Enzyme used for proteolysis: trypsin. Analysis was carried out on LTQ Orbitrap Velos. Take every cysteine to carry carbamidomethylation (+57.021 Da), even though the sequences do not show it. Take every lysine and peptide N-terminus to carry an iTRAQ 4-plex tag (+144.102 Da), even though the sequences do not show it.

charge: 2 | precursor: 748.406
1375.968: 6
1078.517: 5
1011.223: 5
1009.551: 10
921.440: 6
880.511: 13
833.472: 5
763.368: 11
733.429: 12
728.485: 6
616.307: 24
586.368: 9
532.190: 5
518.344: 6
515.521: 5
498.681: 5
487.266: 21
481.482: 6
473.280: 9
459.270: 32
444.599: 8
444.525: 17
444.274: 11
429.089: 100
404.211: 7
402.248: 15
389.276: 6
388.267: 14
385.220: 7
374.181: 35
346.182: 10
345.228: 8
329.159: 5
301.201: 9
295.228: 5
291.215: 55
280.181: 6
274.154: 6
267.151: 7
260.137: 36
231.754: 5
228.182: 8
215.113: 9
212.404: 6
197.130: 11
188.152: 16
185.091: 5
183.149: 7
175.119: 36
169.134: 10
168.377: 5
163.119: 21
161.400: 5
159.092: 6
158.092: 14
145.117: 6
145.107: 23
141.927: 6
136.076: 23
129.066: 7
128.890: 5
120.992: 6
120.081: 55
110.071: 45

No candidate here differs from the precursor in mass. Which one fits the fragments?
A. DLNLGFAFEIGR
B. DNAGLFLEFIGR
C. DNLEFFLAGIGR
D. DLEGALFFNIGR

C.

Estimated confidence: 99%
Annotated peaks: immonium F 120.081, int AG 129.066, y1-17 158.092, y1 175.119, y2-17 215.113, b1 260.137, y3 345.228, a2 346.182, b2 374.181, y4-17 385.220, y4 402.248, a3 459.270, y5 473.280, b3 487.266, y6 586.368, b4 616.307, y7 733.429, b5 763.368, y8 880.511, y9 1009.551